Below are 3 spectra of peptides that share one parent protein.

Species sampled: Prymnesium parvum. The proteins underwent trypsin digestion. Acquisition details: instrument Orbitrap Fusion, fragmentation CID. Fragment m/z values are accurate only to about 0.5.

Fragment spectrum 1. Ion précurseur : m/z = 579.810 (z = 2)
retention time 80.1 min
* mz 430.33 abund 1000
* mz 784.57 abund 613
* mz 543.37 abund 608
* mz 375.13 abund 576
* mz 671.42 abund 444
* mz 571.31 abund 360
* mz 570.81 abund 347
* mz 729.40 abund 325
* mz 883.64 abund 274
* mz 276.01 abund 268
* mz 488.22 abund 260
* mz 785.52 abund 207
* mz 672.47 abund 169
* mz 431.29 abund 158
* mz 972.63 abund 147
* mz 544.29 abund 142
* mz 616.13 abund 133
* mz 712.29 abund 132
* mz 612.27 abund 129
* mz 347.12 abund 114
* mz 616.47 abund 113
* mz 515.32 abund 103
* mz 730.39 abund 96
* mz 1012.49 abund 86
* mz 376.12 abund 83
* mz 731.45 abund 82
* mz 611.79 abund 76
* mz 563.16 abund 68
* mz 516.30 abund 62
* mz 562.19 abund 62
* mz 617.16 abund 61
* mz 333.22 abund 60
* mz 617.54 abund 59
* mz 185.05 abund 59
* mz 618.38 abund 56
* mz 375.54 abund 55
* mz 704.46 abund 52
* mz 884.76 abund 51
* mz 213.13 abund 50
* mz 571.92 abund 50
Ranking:
* C(cam)DVLQLPSVK (confidence 99%)
Fragment annotation:
333.22  y3
430.33  y4
543.37  y5
671.42  y6
784.57  y7
883.64  y8
276.01  b2
375.13  b3
488.22  b4
729.40  b6
1012.49  b9
712.29  b6-NH3
347.12  a3
570.81  precursor-H2O²⁺
431.29  y4 iso1
544.29  y5 iso1
672.47  y6 iso1
730.39  b6 iso1
785.52  y7 iso1
884.76  y8 iso1

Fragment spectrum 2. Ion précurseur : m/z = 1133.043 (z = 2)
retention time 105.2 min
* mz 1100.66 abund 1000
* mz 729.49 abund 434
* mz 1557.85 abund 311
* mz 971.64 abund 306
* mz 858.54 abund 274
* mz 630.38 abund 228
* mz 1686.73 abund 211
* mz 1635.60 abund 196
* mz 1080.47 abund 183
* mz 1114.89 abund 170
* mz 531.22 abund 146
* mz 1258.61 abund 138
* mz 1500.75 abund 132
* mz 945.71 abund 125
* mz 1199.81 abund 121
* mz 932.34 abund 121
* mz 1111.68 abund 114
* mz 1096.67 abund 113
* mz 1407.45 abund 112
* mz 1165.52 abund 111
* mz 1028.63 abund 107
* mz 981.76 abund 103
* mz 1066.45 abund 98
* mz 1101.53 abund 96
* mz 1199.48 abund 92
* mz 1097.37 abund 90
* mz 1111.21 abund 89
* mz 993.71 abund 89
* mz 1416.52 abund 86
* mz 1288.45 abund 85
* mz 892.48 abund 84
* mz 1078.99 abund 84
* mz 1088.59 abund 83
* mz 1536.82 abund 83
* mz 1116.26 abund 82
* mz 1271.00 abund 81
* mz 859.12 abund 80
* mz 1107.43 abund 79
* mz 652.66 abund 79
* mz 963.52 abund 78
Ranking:
* VTYTNEGDDAVELEVVDGLAR (confidence 99%)
Fragment annotation:
531.22  y5
630.38  y6
729.49  y7
858.54  y8
971.64  y9
1100.66  y10
1199.81  y11
1500.75  y14
1557.85  y15
1686.73  y16
1066.45  b10
1165.52  b11
1407.45  b13
1536.82  b14
1635.60  b15
1101.53  y10 iso1

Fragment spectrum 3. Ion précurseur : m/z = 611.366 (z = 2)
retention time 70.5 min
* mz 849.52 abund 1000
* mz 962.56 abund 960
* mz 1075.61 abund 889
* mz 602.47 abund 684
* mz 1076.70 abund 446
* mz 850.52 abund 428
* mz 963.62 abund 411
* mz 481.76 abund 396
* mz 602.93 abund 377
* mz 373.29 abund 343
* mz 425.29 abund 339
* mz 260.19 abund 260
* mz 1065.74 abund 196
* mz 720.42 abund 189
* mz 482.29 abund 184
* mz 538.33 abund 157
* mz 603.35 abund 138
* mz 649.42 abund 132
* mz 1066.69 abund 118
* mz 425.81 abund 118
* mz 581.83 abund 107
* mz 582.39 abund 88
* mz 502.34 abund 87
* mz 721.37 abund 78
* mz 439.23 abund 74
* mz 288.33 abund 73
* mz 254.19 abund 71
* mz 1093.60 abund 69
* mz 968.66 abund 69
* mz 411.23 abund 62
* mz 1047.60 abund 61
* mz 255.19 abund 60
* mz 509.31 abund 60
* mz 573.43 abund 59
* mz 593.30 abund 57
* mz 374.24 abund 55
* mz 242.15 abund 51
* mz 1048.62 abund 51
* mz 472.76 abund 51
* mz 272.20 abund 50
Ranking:
* RPGGAPLAELLK (confidence 99%)
Fragment annotation:
260.19  y2
373.29  y3
502.34  y4
573.43  y5
968.66  y10
1065.74  y11
254.19  b2
439.23  b5
649.42  b7
720.42  b8
849.52  b9
425.29  b9²⁺
962.56  b10
481.76  b10²⁺
1075.61  b11
538.33  b11²⁺
242.15  y2-H2O
411.23  a5
602.47  precursor-H2O²⁺
374.24  y3 iso1
721.37  b8 iso1
850.52  b9 iso1
963.62  b10 iso1
1066.69  y11 iso1
1076.70  b11 iso1

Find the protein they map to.
Uncharacterized protein (AB1Y20_020885, A0AB34JUU1).

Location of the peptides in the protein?
VTYTNEGDDAVELEVVDGLAR (223-243), RPGGAPLAELLK (337-348), CDVLQLPSVK (500-509).

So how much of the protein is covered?
The peptides cover 43 of the 1169 residues, i.e. 4%.